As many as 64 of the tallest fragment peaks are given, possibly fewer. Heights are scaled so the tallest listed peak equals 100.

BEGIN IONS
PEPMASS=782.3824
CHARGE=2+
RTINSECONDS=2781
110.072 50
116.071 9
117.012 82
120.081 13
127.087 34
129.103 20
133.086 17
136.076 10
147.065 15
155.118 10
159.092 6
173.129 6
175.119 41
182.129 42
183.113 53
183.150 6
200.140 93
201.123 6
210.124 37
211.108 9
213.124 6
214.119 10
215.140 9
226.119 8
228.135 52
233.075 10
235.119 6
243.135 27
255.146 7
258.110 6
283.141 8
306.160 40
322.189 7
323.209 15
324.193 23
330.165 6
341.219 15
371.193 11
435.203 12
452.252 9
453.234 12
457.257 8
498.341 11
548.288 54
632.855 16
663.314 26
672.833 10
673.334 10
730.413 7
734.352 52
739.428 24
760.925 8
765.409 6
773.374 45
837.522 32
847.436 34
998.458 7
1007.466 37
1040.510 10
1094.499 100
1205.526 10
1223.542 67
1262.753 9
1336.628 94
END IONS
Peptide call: QVLESC(cam)LADLEMR
Conf.: very high
Elemental formula: C64H110N18O23S2 | Precursor error: +4.5 ppm | Explained intensity: 60% | Cleavages seen: 11 of 12 | Measured neutral mass: 1562.750 Da | Residues whose order the peaks leave open: Q1-V2
What each peak is: y9 (1094.50), y11 (1336.63), a2 (200.14), y10 (1223.54), y4 (548.29), b2 (228.14), y6 (734.35), p-H2O++ (773.37), y1 (175.12), y2 (306.16), b2-H2O (210.12), y8 (1007.47), y7 (847.44), internal-LE (243.14), y5 (663.31), b3-NH3 (324.19), b3 (341.22), b3-H2O (323.21), y3 (435.20), b4-NH3 (453.23), y10-H2O (1205.53), b4-H2O (452.25), internal-LE-CO (215.14), b2-NH3 (211.11), b9-H2O (998.46), internal-LES (330.17)

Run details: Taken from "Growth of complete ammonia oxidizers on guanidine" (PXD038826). Source organism: Candidatus Nitrospira inopinata. enzyme=trypsin. Measured on Q Exactive HF (HCD).